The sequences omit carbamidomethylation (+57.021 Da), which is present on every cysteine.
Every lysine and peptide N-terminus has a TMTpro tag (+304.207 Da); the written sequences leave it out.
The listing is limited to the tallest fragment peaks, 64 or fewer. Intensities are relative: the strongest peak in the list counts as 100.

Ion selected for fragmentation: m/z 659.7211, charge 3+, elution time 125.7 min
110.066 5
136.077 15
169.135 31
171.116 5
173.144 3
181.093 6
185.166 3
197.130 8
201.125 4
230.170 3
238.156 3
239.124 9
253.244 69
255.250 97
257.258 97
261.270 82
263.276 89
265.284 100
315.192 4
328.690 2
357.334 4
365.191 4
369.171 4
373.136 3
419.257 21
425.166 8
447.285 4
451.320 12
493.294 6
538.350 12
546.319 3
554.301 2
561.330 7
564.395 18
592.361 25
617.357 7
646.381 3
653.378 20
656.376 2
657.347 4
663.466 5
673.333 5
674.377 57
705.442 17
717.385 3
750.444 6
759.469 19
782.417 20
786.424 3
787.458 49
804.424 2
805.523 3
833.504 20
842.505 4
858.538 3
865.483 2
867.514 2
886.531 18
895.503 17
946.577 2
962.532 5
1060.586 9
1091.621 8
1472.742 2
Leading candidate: NPTGLVPVLEDSK - confident
Chemical formula: C76[13C]14H151N17[15N]4O27
Monoisotopic mass: 1976.1439 Da
Precursor error: -1.2 ppm
Explained intensity: 25%
Bonds covered: 10 of 12
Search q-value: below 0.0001
Neutral mass: 1976.141 Da
Assignments:
419.257	b1
451.320	y1
538.350	y2
546.319	y7²⁺
617.357	b3
646.381	a4
653.378	y3
657.347	b4-NH3
674.377	b4
759.469	a5
782.417	y4
787.458	b5
858.538	a6
886.531	b6
895.503	y5
1091.621	y7

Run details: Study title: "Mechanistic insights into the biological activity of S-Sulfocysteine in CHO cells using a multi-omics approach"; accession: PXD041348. The sample is from Cricetulus griseus. Sample conditions: run type: fraction series; strain: CHO-K1 GS; material: cells; extract: tryptic peptides, high pH reversed-phase fraction; fraction: fraction 3. The protease used was trypsin. MS/MS acquired on timsTOF Pro.